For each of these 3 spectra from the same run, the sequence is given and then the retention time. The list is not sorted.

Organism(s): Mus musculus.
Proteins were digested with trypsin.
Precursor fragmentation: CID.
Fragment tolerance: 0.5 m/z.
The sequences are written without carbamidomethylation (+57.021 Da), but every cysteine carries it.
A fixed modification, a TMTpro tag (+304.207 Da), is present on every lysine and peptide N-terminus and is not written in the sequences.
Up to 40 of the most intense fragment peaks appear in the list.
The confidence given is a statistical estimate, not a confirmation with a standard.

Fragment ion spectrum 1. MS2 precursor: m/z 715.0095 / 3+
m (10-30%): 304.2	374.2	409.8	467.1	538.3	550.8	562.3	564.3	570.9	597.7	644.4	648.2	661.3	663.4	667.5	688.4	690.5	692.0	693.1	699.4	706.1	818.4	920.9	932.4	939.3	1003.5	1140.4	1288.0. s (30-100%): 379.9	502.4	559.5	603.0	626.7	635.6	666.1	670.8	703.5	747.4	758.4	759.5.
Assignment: SQGAVANANST[Phospho]PPPYER (prob. 95%); alternatively SQGAVANANS[Phospho]TPPPYER (prob. 5%)
The peaks do not settle the modification site.
Fragment assignments, taking the likeliest candidate:
304.2,y2
374.2,b5 2+
379.9,y6 2+
409.8,b6 2+
467.1,y3
502.4,b8 2+
559.5,b9 2+
564.3,y4
570.9,y9 2+
597.7,y10-NH3 2+ or y10-H2O 2+
603.0,b10 2+
644.4,b11-H3PO4 2+
648.2,b4
661.3,y5
663.4,y11 2+
747.4,b5
758.4,y6
759.5,y6 13C
818.4,b6
920.9,b15 2+
932.4,b7
939.3,y7
1003.5,b8
1140.4,y9
Elution time: 15.3 minutes

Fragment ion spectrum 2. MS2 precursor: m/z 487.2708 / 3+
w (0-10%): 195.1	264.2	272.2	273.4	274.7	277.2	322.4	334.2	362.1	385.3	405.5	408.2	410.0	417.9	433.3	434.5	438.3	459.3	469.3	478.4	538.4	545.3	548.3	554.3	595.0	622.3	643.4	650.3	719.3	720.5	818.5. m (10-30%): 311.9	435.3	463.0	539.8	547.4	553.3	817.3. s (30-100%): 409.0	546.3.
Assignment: AGLPPS[Phospho]PALPR (prob. 99%)
Fragment assignments:
272.2,y2
277.2,y5 2+
311.9,y6-H3PO4 2+
322.4,b4 2+
385.3,y3
409.0,y7 2+ or y8-H3PO4 2+
433.3,b2
438.3,y4-H2O
538.4,b8 2+
546.3,b3
547.4,b3 13C
553.3,y5
554.3,y5 13C
622.3,y6-H3PO4
719.3,y7-H3PO4
817.3,y7
Elution time: 52.5 minutes

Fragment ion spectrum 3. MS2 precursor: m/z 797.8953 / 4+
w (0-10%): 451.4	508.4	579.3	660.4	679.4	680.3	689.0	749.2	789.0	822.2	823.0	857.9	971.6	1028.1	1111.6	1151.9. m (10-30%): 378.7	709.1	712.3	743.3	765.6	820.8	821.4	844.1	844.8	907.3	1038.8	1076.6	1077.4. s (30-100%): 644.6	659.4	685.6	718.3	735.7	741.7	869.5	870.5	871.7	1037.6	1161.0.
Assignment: EGPAPIPAPLEATGS[Phospho]EPTEDAEGHK (prob. 85%); alternatively EGPAPIPAPLEAT[Phospho]GSEPTEDAEGHK (prob. 5%)
The peaks do not settle the modification site.
Fragment assignments, taking the likeliest candidate:
378.7,b5 2+ or y4-H2O 2+
451.4,y1
644.6,y9 2+
659.4,b4
660.4,b4 13C
685.6,y17-H3PO4 3+ or y16 3+
689.0,b11 2+
709.1,y10 2+ or y18-H3PO4 3+
718.3,y17 3+
741.7,y18 3+ or y19-H3PO4 3+
743.3,y11-H3PO4 2+
820.8,y12 2+
844.1,y21 3+
857.9,y14-H3PO4 2+
869.5,b6
870.5,b6 13C
907.3,y14 2+
971.6,y15 2+
1028.1,y16 2+
1037.6,b8
1076.6,y17 2+
1111.6,y19-H3PO4 2+
1161.0,y19 2+
Elution time: 68.3 minutes